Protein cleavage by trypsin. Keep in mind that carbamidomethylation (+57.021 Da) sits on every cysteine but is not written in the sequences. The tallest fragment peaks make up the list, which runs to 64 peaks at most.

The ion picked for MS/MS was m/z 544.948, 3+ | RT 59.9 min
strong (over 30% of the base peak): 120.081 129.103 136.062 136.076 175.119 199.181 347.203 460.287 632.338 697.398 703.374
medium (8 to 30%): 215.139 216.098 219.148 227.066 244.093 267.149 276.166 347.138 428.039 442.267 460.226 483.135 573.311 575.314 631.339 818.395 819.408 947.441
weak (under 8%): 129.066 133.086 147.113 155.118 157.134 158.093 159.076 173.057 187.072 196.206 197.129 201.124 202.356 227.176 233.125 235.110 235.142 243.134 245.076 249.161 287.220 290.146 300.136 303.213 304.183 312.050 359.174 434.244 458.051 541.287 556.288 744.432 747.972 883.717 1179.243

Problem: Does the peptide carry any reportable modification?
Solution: No, none.

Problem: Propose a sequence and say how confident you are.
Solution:
#1 LLTNMIEDAGDLATR	very high

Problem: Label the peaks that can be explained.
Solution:
mz,ion
129.066,internal-AG
158.093,y1-NH3
159.076,internal-DA-CO
173.057,internal-GD
175.119,y1
187.072,internal-DA
197.129,internal-LT-H2O
199.181,a2
215.139,internal-LT
216.098,internal-TN
227.066,internal-ED-H2O
227.176,b2
243.134,internal-IE
244.093,internal-DAG
245.076,internal-ED
276.166,y2
347.138,internal-TNM
347.203,y3
359.174,internal-NMI
442.267,b4
460.226,internal-LTNM
460.287,y4
573.311,b5
575.314,y5
632.338,y6
703.374,y7
818.395,y8
947.441,y9

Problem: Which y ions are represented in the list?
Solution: y1, y2, y3, y4, y5, y6, y7, y8 and y9.

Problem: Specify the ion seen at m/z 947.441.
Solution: That's y9 at m/z 947.441, in other words the last 9 residues (EDAGDLATR), charge 1+.